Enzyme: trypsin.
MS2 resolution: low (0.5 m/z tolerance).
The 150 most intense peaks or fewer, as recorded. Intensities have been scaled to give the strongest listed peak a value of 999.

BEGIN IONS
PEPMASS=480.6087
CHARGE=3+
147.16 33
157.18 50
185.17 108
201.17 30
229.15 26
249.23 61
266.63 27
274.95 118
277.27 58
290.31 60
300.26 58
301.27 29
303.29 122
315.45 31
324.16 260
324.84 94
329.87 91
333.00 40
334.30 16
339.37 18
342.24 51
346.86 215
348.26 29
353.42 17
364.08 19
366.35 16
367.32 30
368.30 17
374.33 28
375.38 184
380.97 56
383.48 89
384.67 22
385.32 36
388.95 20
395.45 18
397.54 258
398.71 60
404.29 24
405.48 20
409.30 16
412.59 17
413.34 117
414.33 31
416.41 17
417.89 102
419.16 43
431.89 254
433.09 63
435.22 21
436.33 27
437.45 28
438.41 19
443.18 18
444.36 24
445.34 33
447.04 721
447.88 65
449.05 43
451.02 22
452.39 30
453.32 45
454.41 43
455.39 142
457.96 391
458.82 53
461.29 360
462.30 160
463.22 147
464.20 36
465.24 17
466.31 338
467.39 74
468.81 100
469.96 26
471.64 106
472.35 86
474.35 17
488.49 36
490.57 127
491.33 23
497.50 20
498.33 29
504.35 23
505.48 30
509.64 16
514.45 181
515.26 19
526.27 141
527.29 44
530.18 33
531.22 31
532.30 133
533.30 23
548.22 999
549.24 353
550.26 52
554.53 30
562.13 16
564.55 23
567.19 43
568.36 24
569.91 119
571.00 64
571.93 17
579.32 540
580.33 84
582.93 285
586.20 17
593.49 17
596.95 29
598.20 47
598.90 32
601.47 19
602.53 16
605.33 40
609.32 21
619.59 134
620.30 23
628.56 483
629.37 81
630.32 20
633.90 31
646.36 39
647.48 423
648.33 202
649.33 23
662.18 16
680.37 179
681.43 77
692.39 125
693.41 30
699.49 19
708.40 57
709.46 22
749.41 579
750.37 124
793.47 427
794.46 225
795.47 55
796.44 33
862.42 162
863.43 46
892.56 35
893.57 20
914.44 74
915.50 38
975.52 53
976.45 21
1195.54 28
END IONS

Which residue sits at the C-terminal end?
Lysine, K.

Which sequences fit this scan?
ALDILPGLVSGEQK [99%]

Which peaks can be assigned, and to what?
y1 147.16, b2 185.17, y6 2+ 324.16, b8 2+ 397.54, y3 404.29, b4 413.34, b4 iso1 414.33, b9 2+ 447.04, y9 2+ 457.96, y4 461.29, b10 2+ 490.57, y10 2+ 514.45, b5 526.27, b5 iso1 527.29, y5 548.22, y5 iso1 549.24, b6-H2O 605.33, y12 2+ 628.56, b13 2+ 647.48, b7 680.37, b7 iso1 681.43, b8 793.47, b8 iso1 794.46, b9 892.56, b9 iso1 893.57, y9 914.44, y9 iso1 915.50